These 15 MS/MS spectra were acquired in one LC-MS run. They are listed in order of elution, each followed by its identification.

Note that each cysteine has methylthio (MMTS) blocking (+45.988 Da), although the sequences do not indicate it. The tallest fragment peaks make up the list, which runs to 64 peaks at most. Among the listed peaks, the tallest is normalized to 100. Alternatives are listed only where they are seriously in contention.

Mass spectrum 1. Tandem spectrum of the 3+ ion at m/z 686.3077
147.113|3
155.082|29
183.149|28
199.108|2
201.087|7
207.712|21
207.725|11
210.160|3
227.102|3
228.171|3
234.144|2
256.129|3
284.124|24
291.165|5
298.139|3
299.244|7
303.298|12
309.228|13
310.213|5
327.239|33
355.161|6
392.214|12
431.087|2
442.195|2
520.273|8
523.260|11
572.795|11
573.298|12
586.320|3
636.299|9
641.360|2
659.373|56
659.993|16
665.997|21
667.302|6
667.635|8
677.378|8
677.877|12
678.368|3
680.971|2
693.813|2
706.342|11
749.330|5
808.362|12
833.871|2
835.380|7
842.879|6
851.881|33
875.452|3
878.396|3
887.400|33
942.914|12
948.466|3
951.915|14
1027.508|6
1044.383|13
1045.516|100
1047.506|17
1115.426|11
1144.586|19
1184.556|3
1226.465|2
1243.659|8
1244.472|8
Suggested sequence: GPEASTQDSHGDTDPGLTGSK - very high
Molecular formula: C82H129N25O37; Intensity explained: 41%; Bond coverage: 15 of 20; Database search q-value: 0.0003; Protein: Condensin complex subunit 1 (Ncapd2, Q8K2Z4); Taxon: Mus musculus
Fragment ions:
y7 659.37
y18(2+) 887.40
y17(2+) 851.88
b2 155.08
b3 284.12
y11 1047.51
y19(2+) 951.92
y16(2+) 808.36
y19-H2O(2+) 942.91
y4 392.21
y13(2+) 636.30
y20(3+) isotope 667.64
y20(3+) 667.30
b4 355.16
y17-H2O(2+) 842.88
y15-NH3(2+) 749.33
y3 291.17
a3 256.13
y1 147.11
y18-H2O(2+) 878.40
int PEA 298.14
y12 1184.56
y9 875.45
y7-H2O 641.36
b5 442.20
y2 234.14
y14(2+) 693.81
Another precursor seems to contribute: KVVPLEADGGTTGK, charge 2, m/z 686.38; its peaks: b2 228.17, b3 327.24, y6 520.27, y8 706.34, y9 835.38, y10 948.47, y11 1045.52, y12 1144.59, y13 1243.66

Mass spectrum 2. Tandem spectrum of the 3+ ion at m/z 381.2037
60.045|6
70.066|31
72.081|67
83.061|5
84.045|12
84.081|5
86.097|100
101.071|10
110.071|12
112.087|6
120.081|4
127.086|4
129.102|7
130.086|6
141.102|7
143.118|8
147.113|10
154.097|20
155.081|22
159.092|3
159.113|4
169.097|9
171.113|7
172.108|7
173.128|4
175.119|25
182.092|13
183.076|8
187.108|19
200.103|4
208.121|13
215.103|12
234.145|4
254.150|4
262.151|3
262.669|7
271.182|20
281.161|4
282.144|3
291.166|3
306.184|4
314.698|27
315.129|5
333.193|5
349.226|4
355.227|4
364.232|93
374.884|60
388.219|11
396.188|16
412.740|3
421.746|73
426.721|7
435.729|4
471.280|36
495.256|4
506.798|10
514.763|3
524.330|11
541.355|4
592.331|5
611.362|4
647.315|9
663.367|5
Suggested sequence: LSAHTMLPGSK - high
Molecular formula: C49H84N14O15S; Intensity explained: 24%; Bond coverage: 6 of 10; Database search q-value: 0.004; Protein: Ankyrin repeat domain-containing protein 11 (Ankrd11, E9Q4F7); Taxon: Mus musculus
Fragment ions:
immonium L/I 86.10
immonium P 70.07
immonium H 110.07
y4 388.22
y1 147.11
y1-H2O 129.10
y8-H2O(2+) 426.72
immonium S 60.05
y1-NH3 130.09
immonium K-NH3 84.08
y8(2+) 435.73
b3-H2O 254.15
y2 234.15
a2 173.13
y3 291.17
y10(2+) 514.76

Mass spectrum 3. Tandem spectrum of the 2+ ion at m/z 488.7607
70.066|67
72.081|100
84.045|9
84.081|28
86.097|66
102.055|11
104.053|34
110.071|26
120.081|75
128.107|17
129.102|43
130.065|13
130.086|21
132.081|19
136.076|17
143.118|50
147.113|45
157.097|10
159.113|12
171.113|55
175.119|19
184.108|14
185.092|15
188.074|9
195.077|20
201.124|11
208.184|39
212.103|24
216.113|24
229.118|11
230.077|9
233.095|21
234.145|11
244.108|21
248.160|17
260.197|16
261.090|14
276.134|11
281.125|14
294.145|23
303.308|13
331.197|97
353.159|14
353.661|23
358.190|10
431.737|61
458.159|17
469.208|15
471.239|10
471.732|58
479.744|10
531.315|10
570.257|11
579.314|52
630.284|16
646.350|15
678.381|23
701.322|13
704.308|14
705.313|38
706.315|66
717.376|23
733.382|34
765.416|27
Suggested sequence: NPSVFTPSK - very high
Molecular formula: C44H69N11O14; Intensity explained: 42%; Bond coverage: 7 of 8; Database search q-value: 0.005; Protein: Dedicator of cytokinesis protein 5 (Dock5, B2RY04); Taxon: Mus musculus
Fragment ions:
immonium V 72.08
y3 331.20
immonium F 120.08
immonium P 70.07
y8(2+) 431.74
y5 579.31
y1 147.11
y1-H2O 129.10
immonium K-NH3 84.08
y7 765.42
b2 212.10
y6 678.38
y1-NH3 130.09
b2-NH3 195.08
b3-H2O 281.13
a2 184.11
y2 234.15

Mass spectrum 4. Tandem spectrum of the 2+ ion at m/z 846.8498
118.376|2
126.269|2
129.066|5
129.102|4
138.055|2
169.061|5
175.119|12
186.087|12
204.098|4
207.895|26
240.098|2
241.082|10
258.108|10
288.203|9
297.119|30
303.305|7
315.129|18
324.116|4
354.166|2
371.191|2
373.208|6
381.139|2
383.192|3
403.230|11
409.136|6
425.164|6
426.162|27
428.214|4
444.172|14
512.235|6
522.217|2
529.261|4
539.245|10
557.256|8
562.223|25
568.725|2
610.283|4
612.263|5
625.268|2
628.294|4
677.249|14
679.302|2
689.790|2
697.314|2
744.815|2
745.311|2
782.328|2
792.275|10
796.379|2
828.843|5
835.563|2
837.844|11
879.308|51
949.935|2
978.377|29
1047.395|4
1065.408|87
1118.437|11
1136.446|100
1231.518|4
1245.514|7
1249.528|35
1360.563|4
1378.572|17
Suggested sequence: EGQELASVSDDHTCR - very high
Molecular formula: C65H105N21O28S2; Intensity explained: 82%; Bond coverage: 13 of 14; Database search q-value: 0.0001; Protein: Nucleoporin Nup37 (Nup37, Q9CWU9); Taxon: Mus musculus
Fragment ions:
y10 1136.45
y9 1065.41
y7 879.31
y11 1249.53
b3-H2O 297.12
y8 978.38
b4-H2O 426.16
y4 562.22
b3 315.13
y12 1378.57
y5 677.25
b4 444.17
y1 175.12
int GQ 186.09
y10-H2O 1118.44
precursor-H2O(2+) 837.84
b5-H2O 539.25
y6 792.28
int QE 258.11
b5 557.26
y3 425.16
b2-H2O 169.06
y2 324.12
y11-H2O 1231.52
b6 628.29
b6-H2O 610.28
int GQEL 428.21
y9-H2O 1047.40
a5 529.26
y12-H2O 1360.56
int QEL 371.19
b7-H2O 697.31
y12(2+) 689.79
y11(2+) 625.27
y13-NH3(2+) 745.31
y13-H2O(2+) 744.82
y10(2+) 568.73
int QE-H2O 240.10
b8-H2O 796.38
y14(2+) 782.33

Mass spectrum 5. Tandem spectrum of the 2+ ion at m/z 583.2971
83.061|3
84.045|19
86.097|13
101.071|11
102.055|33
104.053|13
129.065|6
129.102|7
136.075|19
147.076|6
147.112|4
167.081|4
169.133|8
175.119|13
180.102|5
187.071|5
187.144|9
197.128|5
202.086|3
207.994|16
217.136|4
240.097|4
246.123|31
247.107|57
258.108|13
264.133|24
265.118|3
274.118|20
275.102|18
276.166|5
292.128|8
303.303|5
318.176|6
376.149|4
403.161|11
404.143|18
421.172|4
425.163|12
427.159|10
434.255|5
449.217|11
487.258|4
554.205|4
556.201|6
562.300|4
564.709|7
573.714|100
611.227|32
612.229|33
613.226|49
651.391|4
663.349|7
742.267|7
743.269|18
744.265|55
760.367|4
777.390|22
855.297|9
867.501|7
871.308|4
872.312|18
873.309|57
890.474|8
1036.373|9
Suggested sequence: SSTINTIMGNK - high
Molecular formula: C47H84N14O18S; Intensity explained: 13%; Bond coverage: 7 of 10; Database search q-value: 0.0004; Protein: Large subunit GTPase 1 homolog (Lsg1, Q3UM18); Taxon: Mus musculus
Fragment ions:
y7 777.39
immonium M 104.05
b3-H2O 258.11
immonium L/I 86.10
y4 449.22
y8 890.47
y6 663.35
y1-H2O 129.10
y3 318.18
a2 147.08
y5 562.30
y7-NH3 760.37
y1 147.11
y9-H2O(2+) 487.26
Another precursor seems to contribute: QYEMGECTR, charge 2, m/z 581.72; its peaks: y1 175.12, y2 276.17, b2 292.13, b3 421.17, y3 425.16, y4 554.21, y5 611.23, y6 742.27, y7 871.31

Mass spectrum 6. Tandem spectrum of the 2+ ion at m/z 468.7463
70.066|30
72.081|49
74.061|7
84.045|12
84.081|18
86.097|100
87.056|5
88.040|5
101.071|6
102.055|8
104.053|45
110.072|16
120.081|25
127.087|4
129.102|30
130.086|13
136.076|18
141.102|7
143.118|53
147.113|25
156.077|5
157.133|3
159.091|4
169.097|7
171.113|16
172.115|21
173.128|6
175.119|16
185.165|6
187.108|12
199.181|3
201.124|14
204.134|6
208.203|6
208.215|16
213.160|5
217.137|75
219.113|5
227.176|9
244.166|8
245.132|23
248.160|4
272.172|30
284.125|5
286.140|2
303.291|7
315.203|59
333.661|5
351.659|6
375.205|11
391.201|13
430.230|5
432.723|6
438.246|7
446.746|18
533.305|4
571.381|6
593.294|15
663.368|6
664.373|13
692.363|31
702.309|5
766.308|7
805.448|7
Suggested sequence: MLVYDPAK - very high
Molecular formula: C43H69N9O12S; Intensity explained: 58%; Bond coverage: 6 of 7; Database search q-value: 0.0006
Fragment ions:
immonium L/I 86.10
a2 217.14
y3 315.20
immonium V 72.08
immonium M 104.05
y6 692.36
immonium P 70.07
y1-H2O 129.10
y1 147.11
b2 245.13
immonium Y 136.08
immonium K-NH3 84.08
y5 593.29
y2-NH3 201.12
y1-NH3 130.09
int PA 169.10
int PA-CO 141.10
y7 805.45
int LV-CO 185.17
y4 430.23
int DPA 284.13
immonium D 88.04
int LV 213.16

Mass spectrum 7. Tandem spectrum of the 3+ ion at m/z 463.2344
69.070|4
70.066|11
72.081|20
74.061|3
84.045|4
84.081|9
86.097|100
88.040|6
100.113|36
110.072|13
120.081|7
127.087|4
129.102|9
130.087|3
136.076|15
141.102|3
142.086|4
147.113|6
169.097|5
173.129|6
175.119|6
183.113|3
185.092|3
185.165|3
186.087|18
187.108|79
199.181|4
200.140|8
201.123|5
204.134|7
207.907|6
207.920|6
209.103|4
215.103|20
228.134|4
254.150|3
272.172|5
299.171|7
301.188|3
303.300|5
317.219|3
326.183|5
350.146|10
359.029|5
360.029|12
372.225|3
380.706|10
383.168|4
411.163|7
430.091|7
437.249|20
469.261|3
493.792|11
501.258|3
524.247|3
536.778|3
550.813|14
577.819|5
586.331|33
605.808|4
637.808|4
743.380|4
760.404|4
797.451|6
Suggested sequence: ISDAHLADTM(+15.99)IGK - very high
Molecular formula: C58H98N16O21S; Intensity explained: 43%; Bond coverage: 8 of 12; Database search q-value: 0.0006; Protein: Spindlin-1 (Spin1, Q61142); Taxon: Mus musculus
Fragment ions:
immonium L/I 86.10
y2-NH3 187.11
immonium H 110.07
y1-H2O 129.10
immonium K-NH3 84.08
y2 204.13
int SDAH 411.16
y1 147.11
a2 173.13
immonium D 88.04
b2 201.12
y12-CH4SO(2+) 605.81
y12(2+) 637.81
y3 317.22
y9-CH4SO(2+) 469.26
b5 524.25
y1(2+) 74.06
y10(2+) 536.78
b2-H2O 183.11
y9(2+) 501.26
y1-NH3 130.09

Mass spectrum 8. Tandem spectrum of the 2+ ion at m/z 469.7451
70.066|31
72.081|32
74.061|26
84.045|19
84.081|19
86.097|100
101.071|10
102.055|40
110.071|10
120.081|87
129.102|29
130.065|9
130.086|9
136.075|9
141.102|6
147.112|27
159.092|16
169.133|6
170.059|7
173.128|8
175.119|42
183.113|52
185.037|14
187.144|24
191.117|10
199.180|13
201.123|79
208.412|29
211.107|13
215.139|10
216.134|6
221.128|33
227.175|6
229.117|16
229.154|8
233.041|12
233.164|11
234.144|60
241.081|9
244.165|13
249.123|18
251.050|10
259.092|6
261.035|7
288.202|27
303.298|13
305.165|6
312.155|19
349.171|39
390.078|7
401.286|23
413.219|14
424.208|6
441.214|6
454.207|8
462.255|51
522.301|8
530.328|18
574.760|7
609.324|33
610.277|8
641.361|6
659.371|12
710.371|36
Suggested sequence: EVTFLDSK - very high
Molecular formula: C42H67N9O15; Intensity explained: 59%; Bond coverage: 6 of 7; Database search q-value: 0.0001; Protein: Inverted formin-2 (Inf2, Q0GNC1); Taxon: Mus musculus
Fragment ions:
immonium L/I 86.10
immonium F 120.08
a2 201.12
y2 234.14
y4 462.26
a1 102.06
y3 349.17
y6 710.37
y5 609.32
int TF-CO 221.13
immonium V 72.08
y1-H2O 129.10
y1 147.11
immonium T 74.06
immonium K-NH3 84.08
b3-H2O 312.16
immonium E-H2O 84.05
int TF 249.12
b2 229.12
b2-H2O 211.11
y1-NH3 130.09
y2-H2O 216.13
y5(2+) 305.17

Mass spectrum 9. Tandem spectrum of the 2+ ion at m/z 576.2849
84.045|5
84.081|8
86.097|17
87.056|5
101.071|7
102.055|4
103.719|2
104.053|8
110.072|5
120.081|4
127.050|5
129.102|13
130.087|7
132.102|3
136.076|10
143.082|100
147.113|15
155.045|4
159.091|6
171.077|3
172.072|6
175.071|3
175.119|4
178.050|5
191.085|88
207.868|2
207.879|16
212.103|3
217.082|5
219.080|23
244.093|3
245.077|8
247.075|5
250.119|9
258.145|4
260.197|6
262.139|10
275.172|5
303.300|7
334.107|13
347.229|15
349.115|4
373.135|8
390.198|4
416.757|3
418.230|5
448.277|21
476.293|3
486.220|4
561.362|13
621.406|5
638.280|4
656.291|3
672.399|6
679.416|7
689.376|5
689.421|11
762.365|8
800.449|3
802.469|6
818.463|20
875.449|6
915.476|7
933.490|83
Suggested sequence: SMDEQLTSLK - very high
Molecular formula: C47H82N12O19S; Intensity explained: 60%; Bond coverage: 8 of 9; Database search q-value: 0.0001; Protein: Utrophin (Utrn, E9Q6R7); Taxon: Mus musculus
Fragment ions:
a2 191.09
y8 933.49
b2 219.08
y4 448.28
y7 818.46
immonium L/I 86.10
y1 147.11
y3 347.23
b3 334.11
y5 561.36
y1-H2O 129.10
y6 689.42
immonium K-NH3 84.08
immonium M 104.05
int DEQ 373.14
int DE 245.08
immonium Q 101.07
y8-H2O 915.48
y1-NH3 130.09
y6-NH3 672.40
y2 260.20
int MD 247.08
immonium E-H2O 84.05
int DE-CO 217.08
int DEQL 486.22
immonium E 102.06
y7-H2O 800.45

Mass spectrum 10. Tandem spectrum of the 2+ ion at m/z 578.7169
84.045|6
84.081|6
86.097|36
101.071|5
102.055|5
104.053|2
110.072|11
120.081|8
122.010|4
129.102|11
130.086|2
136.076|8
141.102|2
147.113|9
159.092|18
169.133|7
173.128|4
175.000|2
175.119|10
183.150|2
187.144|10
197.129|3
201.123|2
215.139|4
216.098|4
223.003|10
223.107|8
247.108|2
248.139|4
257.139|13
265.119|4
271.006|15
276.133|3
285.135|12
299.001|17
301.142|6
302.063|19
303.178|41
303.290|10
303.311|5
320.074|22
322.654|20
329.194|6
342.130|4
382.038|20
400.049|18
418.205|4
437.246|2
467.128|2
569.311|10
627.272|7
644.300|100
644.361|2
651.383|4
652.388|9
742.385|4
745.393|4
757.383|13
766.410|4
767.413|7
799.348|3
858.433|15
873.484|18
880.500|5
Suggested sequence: CCTLPEDQR - very high
Molecular formula: C43H73N13O16S4; Intensity explained: 55%; Bond coverage: 6 of 8; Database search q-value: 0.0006; Protein: Albumin (Alb, P07724); Taxon: Mus musculus
Fragment ions:
y5 644.30
y2 303.18
immonium L/I 86.10
b3-H2O 382.04
y5(2+) 322.65
b3 400.05
b2 299.00
a2 271.01
y7 858.43
y6 757.38
y1 175.12
int TL-CO 187.14
y5-NH3 627.27
immonium E-H2O 84.05
immonium Q 101.07
immonium E 102.06
y3 418.21
y4-H2O(2+) 265.12
int TL 215.14
int PED 342.13
a1 122.01
int TL-H2O 197.13

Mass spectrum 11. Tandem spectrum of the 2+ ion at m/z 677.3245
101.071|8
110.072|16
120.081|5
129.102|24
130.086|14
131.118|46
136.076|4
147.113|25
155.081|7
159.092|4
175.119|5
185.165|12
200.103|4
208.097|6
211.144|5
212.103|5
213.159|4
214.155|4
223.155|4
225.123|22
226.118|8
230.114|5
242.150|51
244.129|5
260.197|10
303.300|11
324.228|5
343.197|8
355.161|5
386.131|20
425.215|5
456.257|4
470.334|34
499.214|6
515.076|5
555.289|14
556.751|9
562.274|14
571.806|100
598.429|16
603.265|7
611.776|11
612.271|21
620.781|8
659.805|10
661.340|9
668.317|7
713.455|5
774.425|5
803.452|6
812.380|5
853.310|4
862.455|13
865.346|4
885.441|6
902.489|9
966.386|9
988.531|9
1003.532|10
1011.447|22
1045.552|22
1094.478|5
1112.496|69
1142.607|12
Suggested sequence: LQTCCDKPLLK - very high
Molecular formula: C56H100N14O16S4; Intensity explained: 49%; Bond coverage: 9 of 10; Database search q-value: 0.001; Protein: Albumin (Alb, P07724); Taxon: Mus musculus
Fragment ions:
y9 1112.50
b2 242.15
y4 470.33
y1 147.11
y1-H2O 129.10
b2-NH3 225.12
y8 1011.45
y10-NH3(2+) 612.27
y5 598.43
y1-NH3 130.09
y7 862.46
y10-H2O(2+) 611.78
y2 260.20
y9(2+) 556.75
b3 343.20
immonium Q 101.07
y10(2+) 620.78
precursor-H2O(2+) 668.32
int TCCD 515.08
y9-H2O 1094.48
y6 713.46
int DK 244.13
int PLL 324.23
int PL 211.14
int QT-H2O 212.10
int QT 230.11
a2 214.16
Another precursor seems to contribute: CVHIWNTQTGALVHSYR, charge 3, m/z 677.66; its peaks: y1 175.12, b3 386.13, y3 425.22, b4 499.21, y4 562.27, y5 661.34, y6 774.43, y8 902.49, y9 1003.53

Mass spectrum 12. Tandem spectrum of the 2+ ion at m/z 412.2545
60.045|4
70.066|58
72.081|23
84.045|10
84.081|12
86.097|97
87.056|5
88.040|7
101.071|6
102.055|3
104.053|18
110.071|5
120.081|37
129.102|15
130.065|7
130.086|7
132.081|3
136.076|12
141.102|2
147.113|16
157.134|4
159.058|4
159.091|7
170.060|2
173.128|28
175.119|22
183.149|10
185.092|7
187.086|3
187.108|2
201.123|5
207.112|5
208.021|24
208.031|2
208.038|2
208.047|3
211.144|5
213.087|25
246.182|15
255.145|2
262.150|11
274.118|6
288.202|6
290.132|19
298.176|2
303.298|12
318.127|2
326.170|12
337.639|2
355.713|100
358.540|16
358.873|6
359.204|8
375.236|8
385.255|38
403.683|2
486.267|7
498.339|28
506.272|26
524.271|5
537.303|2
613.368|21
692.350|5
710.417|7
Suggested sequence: LPDIPLR - very high
Molecular formula: C38H66N10O10; Intensity explained: 51%; Bond coverage: 6 of 6; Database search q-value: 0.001; Protein: Integrator complex subunit 8 (Ints8, Q80V86); Taxon: Mus musculus
Fragment ions:
y6(2+) 355.71
immonium L/I 86.10
immonium P 70.07
y3 385.26
y4 498.34
int PD 213.09
y1 175.12
y5 613.37
b3 326.17
a2 183.15
y6 710.42
int PD-CO 185.09
immonium D 88.04
y2 288.20
b2 211.14
a3 298.18

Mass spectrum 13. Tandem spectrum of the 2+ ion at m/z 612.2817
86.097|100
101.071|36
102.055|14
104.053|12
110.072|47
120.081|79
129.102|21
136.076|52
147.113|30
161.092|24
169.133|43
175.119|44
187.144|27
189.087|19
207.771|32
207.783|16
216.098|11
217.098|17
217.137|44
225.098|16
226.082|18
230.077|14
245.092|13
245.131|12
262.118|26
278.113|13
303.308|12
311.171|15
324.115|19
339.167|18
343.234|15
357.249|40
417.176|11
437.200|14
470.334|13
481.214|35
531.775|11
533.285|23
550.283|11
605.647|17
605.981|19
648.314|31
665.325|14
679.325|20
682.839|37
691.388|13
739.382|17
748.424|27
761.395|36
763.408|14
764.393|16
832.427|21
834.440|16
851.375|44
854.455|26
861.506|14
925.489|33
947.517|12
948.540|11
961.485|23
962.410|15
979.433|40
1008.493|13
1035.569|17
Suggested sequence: LMQGDEICLR - very high
Molecular formula: C49H86N14O16S3; Intensity explained: 28%; Bond coverage: 6 of 9; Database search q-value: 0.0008; Protein: Regulator of nonsense transcripts 1 (Upf1, Q9EPU0); Taxon: Mus musculus
Fragment ions:
immonium L/I 86.10
y1 175.12
a2 217.14
y7 851.38
y8 979.43
immonium Q 101.07
y8-H2O(2+) 481.21
y5 679.33
y8-NH3 962.41
immonium E 102.06
y3 437.20
immonium M 104.05
b2 245.13
y4 550.28

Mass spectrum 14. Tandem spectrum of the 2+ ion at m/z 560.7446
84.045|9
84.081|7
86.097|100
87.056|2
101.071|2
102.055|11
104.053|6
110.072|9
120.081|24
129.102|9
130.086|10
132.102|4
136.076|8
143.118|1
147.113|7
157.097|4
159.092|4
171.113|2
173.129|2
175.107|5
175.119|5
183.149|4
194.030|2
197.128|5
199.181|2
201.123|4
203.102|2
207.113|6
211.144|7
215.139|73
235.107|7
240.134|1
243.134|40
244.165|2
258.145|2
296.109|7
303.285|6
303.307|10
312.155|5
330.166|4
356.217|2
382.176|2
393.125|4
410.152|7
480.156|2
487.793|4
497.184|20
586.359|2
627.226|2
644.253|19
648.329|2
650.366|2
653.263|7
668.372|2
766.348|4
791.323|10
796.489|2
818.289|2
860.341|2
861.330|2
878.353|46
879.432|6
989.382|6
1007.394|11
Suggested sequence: LESFFSNCK - very high
Molecular formula: C49H73N11O15S2; Intensity explained: 77%; Bond coverage: 8 of 8; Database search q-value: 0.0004; Protein: Ankyrin repeat domain-containing protein 11 (Ankrd11, E9Q4F7); Taxon: Mus musculus
Fragment ions:
immonium L/I 86.10
a2 215.14
y7 878.35
b2 243.13
immonium F 120.08
y4 497.18
y5 644.25
y8 1007.39
immonium E 102.06
y1-NH3 130.09
y6 791.32
y1-H2O 129.10
immonium E-H2O 84.05
y2 296.11
immonium K-NH3 84.08
y3 410.15
y1 147.11
int SF 235.11
int SF-CO 207.11
y8-H2O 989.38
b3-H2O 312.16
y3-NH3 393.13
b3 330.17
y7-H2O 860.34
y4-NH3 480.16
int SFF 382.18
immonium N 87.06
y7-NH3 861.33
y5-NH3 627.23
Another precursor seems to contribute: LELIMDEMK, charge 2, m/z 561.28; its peaks: b3 356.22, y5 653.26, y6 766.35, y7 879.43

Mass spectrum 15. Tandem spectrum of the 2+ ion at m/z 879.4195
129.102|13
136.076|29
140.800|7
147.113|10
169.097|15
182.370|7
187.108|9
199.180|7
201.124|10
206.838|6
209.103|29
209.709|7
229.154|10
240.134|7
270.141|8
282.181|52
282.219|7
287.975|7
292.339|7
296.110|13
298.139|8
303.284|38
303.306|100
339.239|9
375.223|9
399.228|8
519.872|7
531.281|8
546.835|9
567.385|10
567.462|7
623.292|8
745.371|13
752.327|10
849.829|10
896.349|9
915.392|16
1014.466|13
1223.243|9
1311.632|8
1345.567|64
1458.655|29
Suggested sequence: VSLLDDTVYECVVEK - very high
Molecular formula: C76H124N16O27S2; Intensity explained: 42%; Bond coverage: 9 of 14; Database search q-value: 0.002; Protein: Protein 4.1 (Epb41, P48193); Taxon: Mus musculus
Fragment ions:
y11 1345.57
b3-H2O 282.18
y12 1458.66
immonium Y 136.08
y7 915.39
b2-H2O 169.10
y8 1014.47
y1-H2O 129.10
y6 752.33
y1 147.11
b2 187.11
y3 375.22
y5 623.29

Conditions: Sample source (organism): Mus musculus. The sample: strain: TSGFP trophoblast stem cell line; material: trophoblast stem cells; genotype: Tbl1x-3xFlag overexpression; treatment: PD0325901; dose: 3 µM; extract: anti-FLAG co-immunoprecipitation of nuclear extract, on-bead digest; method: Q Exactive HF. Protease: trypsin. Frag. method: HCD.